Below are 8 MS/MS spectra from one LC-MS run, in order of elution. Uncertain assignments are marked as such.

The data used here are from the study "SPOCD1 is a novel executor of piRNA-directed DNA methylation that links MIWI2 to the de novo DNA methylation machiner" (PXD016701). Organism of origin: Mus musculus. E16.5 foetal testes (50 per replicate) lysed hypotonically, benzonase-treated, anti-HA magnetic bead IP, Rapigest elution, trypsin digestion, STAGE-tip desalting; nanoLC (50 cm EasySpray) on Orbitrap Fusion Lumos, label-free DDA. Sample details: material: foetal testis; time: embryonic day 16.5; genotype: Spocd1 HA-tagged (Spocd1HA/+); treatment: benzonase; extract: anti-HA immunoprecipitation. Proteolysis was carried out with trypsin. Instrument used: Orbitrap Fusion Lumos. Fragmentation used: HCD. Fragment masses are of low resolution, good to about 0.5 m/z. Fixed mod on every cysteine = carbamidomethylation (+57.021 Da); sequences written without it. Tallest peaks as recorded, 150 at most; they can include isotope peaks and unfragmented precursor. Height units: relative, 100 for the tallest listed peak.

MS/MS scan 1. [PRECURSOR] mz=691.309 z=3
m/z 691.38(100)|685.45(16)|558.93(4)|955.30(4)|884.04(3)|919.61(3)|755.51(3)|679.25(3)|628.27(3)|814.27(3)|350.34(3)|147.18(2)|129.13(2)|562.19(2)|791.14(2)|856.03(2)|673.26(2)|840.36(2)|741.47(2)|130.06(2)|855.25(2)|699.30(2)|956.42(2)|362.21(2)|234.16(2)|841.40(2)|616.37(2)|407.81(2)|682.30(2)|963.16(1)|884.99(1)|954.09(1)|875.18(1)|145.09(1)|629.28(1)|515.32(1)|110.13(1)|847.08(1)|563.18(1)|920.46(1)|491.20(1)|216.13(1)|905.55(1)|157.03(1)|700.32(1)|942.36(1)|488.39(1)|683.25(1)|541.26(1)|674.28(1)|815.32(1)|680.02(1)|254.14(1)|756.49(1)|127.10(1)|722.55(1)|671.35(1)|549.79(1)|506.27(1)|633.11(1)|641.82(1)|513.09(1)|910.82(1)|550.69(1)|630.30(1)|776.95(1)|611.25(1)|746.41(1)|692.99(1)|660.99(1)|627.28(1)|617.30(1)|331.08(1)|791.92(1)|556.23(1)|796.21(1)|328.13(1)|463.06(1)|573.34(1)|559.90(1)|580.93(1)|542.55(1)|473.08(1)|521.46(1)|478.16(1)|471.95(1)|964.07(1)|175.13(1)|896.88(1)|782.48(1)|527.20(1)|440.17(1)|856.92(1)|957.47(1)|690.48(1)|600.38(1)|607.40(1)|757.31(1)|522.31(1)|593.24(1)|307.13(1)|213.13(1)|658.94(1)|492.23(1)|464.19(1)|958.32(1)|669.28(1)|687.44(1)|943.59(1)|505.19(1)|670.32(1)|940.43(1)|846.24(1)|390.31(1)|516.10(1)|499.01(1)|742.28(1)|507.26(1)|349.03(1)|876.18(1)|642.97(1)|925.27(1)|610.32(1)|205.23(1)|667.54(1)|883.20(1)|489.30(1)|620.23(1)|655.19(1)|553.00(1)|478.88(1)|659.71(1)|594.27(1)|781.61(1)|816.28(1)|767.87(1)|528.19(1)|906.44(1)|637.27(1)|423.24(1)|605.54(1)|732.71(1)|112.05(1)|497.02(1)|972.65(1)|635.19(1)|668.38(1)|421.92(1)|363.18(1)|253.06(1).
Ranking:
#1 RPWTSPDDSSQDHAEGASK with an M+1 precursor, probability 99%
Backbone bonds with an ion: 15 of 18
Assignments:
  147.18 y1
  234.16 y2
  362.21 y4
  491.20 y5
  562.19 y6
  699.30 y7
  350.34 y7++
  814.27 y8
  407.81 y8++
  942.36 y9
  558.93 y11++
  616.37 y12++
  254.14 b2
  440.17 b3
  541.26 b4
  628.27 b5
  840.36 b7
  955.30 b8
  755.51 b13++
  791.14 b14++
  855.25 b15++
  884.04 b16++
  919.61 b17++
  963.16 b18++
  682.30 y7-NH3
  954.09 b18-H2O++
  110.13 immonium H
  363.18 y4 13C
  563.18 y6 13C
  629.28 b5 13C
  700.32 y7 13C
  815.32 y8 13C
  956.42 b8 13C

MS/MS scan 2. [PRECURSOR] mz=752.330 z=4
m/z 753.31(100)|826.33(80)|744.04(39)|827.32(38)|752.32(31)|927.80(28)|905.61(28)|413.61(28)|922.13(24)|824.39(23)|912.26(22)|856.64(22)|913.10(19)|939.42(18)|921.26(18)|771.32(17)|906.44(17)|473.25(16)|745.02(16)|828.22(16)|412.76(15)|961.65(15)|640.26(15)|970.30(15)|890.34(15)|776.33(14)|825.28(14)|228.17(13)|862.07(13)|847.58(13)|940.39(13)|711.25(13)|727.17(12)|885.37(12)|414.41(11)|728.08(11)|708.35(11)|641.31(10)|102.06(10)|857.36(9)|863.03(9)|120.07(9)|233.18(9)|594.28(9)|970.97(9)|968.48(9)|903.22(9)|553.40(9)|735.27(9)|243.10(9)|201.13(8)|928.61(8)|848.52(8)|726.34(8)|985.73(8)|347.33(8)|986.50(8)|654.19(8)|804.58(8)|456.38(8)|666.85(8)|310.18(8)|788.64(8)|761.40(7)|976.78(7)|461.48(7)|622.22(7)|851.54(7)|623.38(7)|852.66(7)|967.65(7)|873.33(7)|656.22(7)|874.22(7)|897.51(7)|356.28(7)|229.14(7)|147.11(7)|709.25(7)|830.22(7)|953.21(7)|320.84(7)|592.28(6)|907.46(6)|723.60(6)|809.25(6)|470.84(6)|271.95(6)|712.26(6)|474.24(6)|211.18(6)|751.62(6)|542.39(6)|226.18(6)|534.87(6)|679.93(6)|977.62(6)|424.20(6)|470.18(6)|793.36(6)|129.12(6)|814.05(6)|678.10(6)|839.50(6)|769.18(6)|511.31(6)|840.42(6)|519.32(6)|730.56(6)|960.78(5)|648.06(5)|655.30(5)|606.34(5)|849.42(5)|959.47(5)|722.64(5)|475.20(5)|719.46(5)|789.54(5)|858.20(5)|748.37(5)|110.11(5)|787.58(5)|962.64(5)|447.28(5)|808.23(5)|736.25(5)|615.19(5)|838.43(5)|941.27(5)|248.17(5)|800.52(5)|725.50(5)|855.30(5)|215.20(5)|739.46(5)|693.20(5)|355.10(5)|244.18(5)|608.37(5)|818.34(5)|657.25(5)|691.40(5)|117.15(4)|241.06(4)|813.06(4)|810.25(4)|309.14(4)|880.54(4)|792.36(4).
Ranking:
#1 TAHNSEADLEESFNEHELEPS(ph)SPKTK, probability 50%
#2 TAHNSEADLEESFNEHELEPSS(ph)PKTK, probability 45%
The doubt is over which residue is modified.
Assignments (best match):
  147.11 y1
  248.17 y2
  473.25 y4
  824.39 y7
  788.64 y13++
  862.07 y14++
  905.61 y15++
  310.18 b3
  424.20 b4
  511.31 b5
  640.26 b6
  320.84 b6++
  711.25 b7
  356.28 b7++
  826.33 b8
  413.61 b8++
  939.42 b9
  970.97 b17++
  129.12 y1-H2O
  726.34 y7-H3PO4
  622.22 b6-H2O
  110.11 immonium H
  120.07 immonium F
  474.24 y4 13C
  712.26 b7 13C
  825.28 y7 13C
  827.32 b8 13C
  940.39 b9 13C

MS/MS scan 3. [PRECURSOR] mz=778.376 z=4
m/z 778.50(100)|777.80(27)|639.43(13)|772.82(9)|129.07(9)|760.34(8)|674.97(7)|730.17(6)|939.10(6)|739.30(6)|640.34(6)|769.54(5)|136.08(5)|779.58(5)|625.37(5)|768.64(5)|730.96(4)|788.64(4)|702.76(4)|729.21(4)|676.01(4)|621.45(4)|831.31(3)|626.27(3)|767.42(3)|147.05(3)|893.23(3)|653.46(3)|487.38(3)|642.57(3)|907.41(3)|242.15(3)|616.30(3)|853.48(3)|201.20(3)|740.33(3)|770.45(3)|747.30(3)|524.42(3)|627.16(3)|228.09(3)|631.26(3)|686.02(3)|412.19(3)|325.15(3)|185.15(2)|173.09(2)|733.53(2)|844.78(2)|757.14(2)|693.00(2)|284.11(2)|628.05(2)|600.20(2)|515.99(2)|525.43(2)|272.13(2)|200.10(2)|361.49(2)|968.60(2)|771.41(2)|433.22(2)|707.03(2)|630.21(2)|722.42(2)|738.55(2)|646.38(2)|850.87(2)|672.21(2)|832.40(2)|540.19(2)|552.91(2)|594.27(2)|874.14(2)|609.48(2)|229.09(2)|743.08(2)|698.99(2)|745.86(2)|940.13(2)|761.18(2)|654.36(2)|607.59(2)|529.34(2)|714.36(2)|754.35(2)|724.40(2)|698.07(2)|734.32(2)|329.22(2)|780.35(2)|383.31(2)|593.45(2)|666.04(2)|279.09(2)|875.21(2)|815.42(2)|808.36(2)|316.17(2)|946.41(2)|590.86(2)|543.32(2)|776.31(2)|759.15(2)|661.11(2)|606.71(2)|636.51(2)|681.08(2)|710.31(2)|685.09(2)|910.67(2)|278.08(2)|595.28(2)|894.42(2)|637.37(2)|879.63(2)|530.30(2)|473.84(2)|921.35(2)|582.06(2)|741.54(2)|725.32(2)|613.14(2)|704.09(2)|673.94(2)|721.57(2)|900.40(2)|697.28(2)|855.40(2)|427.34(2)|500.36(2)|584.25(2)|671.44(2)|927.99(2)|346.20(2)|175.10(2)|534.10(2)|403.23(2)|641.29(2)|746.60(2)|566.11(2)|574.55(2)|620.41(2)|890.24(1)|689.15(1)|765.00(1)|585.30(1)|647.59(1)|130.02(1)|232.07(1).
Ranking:
#1 LKSPVQSIDYTGDEVQVTTTDGM(ox)GHSAQK with an M+2 precursor, probability 98%
Backbone bonds with an ion: 14 of 28
Assignments:
  147.05 y1
  346.20 y3
  433.22 y4
  831.31 y8
  946.41 y9
  674.97 y13++
  739.30 y14++
  788.64 y15++
  939.10 y18++
  242.15 b2
  653.46 b6
  853.48 b8
  968.60 b9
  702.76 b13++
  767.42 b14++
  129.07 y1-H2O
  136.08 immonium Y
  832.40 y8 13C

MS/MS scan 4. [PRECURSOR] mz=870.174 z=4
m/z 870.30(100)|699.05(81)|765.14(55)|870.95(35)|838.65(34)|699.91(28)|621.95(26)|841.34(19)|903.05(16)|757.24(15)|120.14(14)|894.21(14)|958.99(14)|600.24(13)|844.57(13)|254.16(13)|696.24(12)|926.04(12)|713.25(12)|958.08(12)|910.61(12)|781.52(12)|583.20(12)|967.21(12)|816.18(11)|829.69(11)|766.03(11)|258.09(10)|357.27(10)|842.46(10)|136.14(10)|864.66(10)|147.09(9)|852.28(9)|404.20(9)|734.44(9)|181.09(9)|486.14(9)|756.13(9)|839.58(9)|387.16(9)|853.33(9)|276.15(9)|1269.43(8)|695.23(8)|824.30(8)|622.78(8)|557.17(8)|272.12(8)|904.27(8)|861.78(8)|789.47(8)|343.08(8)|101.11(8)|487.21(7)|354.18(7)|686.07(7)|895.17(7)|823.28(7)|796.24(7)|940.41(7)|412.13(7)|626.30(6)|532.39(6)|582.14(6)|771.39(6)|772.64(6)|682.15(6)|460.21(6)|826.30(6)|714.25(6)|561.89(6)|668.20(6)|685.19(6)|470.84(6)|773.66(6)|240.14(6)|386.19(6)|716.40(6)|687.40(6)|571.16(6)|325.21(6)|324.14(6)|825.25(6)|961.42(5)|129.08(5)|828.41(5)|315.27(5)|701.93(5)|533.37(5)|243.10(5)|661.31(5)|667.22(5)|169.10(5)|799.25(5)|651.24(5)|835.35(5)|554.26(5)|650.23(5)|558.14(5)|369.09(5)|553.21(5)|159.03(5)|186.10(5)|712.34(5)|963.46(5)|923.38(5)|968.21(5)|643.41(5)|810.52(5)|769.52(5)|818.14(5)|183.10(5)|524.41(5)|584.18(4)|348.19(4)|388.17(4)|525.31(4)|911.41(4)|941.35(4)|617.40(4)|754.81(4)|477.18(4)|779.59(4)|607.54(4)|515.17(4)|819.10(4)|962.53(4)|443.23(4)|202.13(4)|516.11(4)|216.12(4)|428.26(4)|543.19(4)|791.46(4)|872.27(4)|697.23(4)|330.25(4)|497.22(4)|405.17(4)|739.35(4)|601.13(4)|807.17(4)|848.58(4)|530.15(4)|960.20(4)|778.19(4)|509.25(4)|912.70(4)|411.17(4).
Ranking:
#1 QGGQGDGIQVNSQFQQEFPSLQAAGDQEKKEK with an M+1 precursor, probability 98%
Backbone bonds with an ion: 19 of 31
Assignments:
  147.09 y1
  276.15 y2
  404.20 y3
  532.39 y4
  661.31 y5
  789.47 y6
  961.42 y8
  765.14 y14++
  838.65 y15++
  903.05 y16++
  967.21 y17++
  186.10 b2
  243.10 b3
  428.26 b5
  543.19 b6
  600.24 b7
  713.25 b8
  841.34 b9
  940.41 b10
  258.09 y2-H2O
  387.16 y3-NH3
  354.18 b4-NH3
  583.20 b7-NH3
  695.23 b8-H2O
  696.24 b8-NH3
  823.28 b9-H2O
  824.30 b9-NH3
  101.11 a1
  1269.43 b13 or y22++
  120.14 immonium F
  584.18 b7-NH3 13C
  601.13 b7 13C
  697.23 b8-NH3 13C
  714.25 b8 13C
  825.25 b9-NH3 13C
  842.46 b9 13C
  941.35 b10 13C
  962.53 y8 13C

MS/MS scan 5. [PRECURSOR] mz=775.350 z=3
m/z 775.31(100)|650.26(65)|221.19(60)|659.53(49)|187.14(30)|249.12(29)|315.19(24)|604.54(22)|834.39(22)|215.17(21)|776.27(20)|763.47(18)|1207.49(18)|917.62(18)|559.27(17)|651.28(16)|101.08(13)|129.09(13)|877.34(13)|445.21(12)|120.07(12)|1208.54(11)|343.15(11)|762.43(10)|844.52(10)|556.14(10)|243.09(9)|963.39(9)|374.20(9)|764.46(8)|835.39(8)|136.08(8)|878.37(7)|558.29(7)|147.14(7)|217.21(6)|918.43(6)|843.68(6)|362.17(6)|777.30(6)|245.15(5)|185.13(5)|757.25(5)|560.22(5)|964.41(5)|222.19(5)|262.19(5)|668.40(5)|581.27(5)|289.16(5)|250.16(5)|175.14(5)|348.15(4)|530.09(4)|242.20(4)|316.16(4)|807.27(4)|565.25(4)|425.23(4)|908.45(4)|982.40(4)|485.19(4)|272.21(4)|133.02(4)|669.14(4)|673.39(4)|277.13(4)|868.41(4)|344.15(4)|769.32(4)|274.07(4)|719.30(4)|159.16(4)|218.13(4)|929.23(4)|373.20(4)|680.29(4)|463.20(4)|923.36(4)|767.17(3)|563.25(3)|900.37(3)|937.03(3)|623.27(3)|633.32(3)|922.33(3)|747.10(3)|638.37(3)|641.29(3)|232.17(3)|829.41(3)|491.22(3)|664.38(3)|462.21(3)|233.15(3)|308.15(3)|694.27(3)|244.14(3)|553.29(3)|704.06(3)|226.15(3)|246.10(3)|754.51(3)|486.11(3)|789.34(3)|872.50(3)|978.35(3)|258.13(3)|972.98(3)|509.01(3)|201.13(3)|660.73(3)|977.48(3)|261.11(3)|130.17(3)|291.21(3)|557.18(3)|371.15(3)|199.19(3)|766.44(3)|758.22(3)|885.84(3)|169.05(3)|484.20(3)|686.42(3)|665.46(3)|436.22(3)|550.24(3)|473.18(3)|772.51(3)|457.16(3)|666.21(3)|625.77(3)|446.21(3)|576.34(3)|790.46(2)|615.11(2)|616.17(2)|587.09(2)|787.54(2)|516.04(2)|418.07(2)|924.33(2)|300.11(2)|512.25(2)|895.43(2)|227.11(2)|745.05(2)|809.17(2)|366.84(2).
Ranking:
#1 TFLEFCKEN(deam)GGYTGCPFPAK, probability 90%
Backbone bonds with an ion: 10 of 19
Assignments:
  147.14 y1
  315.19 y3
  462.21 y4
  559.27 y5
  719.30 y6
  877.34 y8
  843.68 y15++
  917.62 y16++
  249.12 b2
  362.17 b3
  491.22 b4
  638.37 b5
  129.09 y1-H2O
  445.21 y4-NH3
  473.18 b4-H2O
  221.19 a2
  120.07 immonium F
  136.08 immonium Y
  446.21 y4-NH3 13C
  560.22 y5 13C
  878.37 y8 13C

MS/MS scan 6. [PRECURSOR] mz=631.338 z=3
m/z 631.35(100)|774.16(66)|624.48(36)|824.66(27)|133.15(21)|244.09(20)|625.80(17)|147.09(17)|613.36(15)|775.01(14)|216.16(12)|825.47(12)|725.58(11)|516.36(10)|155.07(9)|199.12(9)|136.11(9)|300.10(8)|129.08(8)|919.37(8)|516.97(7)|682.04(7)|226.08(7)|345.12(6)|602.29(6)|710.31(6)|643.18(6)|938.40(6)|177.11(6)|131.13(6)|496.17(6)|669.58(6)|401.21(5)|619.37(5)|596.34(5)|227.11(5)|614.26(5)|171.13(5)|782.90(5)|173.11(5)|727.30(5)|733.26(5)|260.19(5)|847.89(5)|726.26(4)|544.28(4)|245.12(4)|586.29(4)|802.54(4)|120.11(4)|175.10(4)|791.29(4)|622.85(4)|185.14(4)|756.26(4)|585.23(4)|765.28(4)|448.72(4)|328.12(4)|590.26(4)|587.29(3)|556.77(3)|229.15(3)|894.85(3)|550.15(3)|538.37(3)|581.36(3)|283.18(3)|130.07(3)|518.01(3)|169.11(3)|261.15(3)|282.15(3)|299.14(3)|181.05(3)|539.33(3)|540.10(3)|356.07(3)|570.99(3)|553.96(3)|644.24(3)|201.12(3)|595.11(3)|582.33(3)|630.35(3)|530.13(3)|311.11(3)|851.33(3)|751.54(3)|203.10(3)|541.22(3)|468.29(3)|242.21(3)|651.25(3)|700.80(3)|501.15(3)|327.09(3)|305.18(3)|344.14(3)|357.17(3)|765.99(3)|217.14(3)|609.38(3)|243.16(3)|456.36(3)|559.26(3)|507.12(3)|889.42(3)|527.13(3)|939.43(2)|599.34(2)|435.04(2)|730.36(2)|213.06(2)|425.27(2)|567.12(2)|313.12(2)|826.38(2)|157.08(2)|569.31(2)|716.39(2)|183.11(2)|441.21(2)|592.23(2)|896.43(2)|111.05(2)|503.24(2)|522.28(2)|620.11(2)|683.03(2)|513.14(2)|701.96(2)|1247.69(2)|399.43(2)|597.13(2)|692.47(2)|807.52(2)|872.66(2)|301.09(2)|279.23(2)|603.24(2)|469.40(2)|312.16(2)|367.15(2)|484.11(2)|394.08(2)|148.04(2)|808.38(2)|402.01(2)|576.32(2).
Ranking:
#1 NETPSDPVIIDRFFLK with an M+1 precursor, probability 99%
Backbone bonds with an ion: 10 of 15
Assignments:
  147.09 y1
  260.19 y2
  710.31 y5
  938.40 y7
  1247.69 y10
  624.48 y10++
  682.04 y11++
  725.58 y12++
  774.16 y13++
  516.36 y13+++
  824.66 y14++
  244.09 b2
  345.12 b3
  669.58 b12++
  129.08 y1-H2O
  226.08 b2-H2O
  216.16 a2
  120.11 immonium F
  939.43 y7 13C

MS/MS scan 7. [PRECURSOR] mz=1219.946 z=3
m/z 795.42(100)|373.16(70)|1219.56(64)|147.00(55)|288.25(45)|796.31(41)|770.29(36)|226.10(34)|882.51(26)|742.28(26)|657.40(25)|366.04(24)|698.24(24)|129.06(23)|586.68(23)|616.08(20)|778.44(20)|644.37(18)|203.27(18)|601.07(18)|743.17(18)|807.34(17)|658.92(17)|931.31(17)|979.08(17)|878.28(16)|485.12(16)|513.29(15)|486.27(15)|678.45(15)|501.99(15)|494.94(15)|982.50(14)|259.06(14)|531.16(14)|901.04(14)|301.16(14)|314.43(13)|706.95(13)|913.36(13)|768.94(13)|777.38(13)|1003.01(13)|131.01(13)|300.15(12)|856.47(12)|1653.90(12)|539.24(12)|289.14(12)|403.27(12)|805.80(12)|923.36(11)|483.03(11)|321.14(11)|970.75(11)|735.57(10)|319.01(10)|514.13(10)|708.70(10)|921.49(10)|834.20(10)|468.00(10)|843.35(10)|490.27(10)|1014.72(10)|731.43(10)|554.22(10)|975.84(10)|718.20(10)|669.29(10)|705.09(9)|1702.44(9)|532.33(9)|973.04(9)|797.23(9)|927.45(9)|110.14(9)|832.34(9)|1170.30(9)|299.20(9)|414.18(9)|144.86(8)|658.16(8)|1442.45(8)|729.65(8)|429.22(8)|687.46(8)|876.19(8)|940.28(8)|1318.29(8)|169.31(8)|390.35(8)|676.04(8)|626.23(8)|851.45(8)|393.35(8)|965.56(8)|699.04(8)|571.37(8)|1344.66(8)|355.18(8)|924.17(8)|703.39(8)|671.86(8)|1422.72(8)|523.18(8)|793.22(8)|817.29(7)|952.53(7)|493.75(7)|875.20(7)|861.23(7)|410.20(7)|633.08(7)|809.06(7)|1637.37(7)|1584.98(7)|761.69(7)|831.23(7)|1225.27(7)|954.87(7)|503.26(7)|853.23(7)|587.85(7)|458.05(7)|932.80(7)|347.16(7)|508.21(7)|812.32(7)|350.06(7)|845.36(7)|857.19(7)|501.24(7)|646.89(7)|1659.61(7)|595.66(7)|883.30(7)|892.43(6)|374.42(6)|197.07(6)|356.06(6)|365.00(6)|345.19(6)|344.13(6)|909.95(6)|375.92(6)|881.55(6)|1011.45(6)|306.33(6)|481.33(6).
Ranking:
#1 SAPQFIPSNRVDTAASSSWLAGSCSPVSPPVVDLR with an M+2 precursor, probability 90%
Backbone bonds with an ion: 8 of 34
Assignments:
  288.25 y2
  144.86 y2++
  403.27 y3
  795.42 y7
  882.51 y8
  735.57 y14++
  1653.90 y16
  531.16 b5
  644.37 b6
  777.38 y7-H2O
  513.29 b5-H2O
  626.23 b6-H2O
  131.01 a2
  503.26 a5
  778.44 b15++ or y7-NH3
  796.31 y7 13C

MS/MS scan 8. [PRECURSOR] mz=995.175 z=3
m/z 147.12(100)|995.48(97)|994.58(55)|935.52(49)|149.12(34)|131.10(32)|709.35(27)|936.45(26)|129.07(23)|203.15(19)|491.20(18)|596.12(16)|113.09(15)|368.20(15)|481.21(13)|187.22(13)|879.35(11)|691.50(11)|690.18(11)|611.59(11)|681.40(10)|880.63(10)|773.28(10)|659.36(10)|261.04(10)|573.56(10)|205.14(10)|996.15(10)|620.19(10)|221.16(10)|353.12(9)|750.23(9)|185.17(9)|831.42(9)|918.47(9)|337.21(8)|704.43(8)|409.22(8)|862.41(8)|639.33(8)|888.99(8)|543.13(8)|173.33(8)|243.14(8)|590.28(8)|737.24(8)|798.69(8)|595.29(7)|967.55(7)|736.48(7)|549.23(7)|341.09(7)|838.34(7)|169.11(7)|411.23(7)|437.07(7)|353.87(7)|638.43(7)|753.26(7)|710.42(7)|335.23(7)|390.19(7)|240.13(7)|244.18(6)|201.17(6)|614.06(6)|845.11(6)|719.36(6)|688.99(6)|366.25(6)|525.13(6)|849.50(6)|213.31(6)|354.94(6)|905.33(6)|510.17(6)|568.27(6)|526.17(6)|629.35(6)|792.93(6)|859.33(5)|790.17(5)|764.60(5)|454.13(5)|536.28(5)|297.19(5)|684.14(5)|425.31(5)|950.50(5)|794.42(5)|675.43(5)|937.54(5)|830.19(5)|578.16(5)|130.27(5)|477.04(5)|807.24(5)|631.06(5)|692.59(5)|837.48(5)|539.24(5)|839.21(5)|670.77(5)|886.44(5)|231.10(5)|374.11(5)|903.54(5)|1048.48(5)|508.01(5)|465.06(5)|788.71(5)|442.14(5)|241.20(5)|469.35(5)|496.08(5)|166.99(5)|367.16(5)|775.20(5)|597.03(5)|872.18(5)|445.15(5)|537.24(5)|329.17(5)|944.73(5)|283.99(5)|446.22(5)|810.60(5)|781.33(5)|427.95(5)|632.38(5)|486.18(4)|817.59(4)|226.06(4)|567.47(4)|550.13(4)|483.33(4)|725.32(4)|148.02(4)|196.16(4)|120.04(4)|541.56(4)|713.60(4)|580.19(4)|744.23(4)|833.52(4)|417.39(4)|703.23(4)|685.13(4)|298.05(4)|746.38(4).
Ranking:
#1 IDLPAGAAPPAAPDAGSDFTVIPTFVTENK with an M+1 precursor, probability 90%
Backbone bonds with an ion: 11 of 29
Assignments:
  147.12 y1
  261.04 y2
  131.10 y2++
  390.19 y3
  491.20 y4
  590.28 y5
  838.34 y7
  935.52 y8
  1048.48 y9
  510.17 b5
  709.35 b8
  903.54 b10
  129.07 y1-H2O
  681.40 a8
  918.47 b20++ or y8-NH3
  120.04 immonium F
  710.42 b8 13C
  936.45 y8 13C